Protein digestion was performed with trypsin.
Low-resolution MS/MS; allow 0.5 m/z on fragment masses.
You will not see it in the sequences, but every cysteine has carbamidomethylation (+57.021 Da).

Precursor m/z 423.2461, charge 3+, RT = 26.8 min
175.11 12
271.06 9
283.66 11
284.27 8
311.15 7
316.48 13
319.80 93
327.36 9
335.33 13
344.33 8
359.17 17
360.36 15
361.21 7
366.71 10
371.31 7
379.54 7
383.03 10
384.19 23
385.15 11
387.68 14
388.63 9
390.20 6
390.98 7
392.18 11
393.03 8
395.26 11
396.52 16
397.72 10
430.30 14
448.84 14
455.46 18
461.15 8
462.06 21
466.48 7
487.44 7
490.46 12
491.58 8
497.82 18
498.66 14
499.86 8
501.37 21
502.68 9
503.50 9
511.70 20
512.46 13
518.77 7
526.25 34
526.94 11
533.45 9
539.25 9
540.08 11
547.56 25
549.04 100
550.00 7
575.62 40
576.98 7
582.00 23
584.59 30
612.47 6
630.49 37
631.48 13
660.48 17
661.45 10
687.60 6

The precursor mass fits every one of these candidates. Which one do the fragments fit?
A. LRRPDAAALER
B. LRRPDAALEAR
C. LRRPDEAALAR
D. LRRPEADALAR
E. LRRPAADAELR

Select C (LRRPDEAALAR). b and y ions matched to peaks: 6 for A, 7 for B, 11 for C, 7 for D and 5 for E.

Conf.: 0.99
Ion assignments: 175.11 = y1 | 319.80 = b5^2 | 359.17 = y3 | 384.19 = b6^2 | 430.30 = y4 | 455.46 = b8^2 | 501.37 = y5 | 547.56 = b10^2 | 630.49 = y6 | 631.48 = y6 iso1